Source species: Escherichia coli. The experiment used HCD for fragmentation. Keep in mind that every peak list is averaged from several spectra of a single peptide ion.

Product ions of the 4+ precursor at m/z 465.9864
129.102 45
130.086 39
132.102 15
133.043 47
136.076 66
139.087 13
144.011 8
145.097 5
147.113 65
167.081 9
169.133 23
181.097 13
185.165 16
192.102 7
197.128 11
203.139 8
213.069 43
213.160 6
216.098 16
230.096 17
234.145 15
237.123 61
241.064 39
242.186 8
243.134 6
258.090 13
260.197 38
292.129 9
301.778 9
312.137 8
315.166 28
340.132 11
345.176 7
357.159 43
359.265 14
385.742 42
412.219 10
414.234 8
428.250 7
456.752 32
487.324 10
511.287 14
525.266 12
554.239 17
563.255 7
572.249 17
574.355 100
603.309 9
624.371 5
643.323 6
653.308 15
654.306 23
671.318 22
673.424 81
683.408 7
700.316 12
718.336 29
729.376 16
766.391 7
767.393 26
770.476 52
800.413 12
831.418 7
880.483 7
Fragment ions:
mz,ion
136.076,imm Y
147.113,y1
237.123,a2
129.102,y1-H2O
130.086,y1-NH3
767.393,y6
654.306,y5
234.145,y2
525.266,y4
345.176,y3-NH3
880.483,y7
Ranked matches:
1. TYQGTHGVHILEYQSK: good, 90%
Chemical formula: C83H125N23O26 | Species: Escherichia coli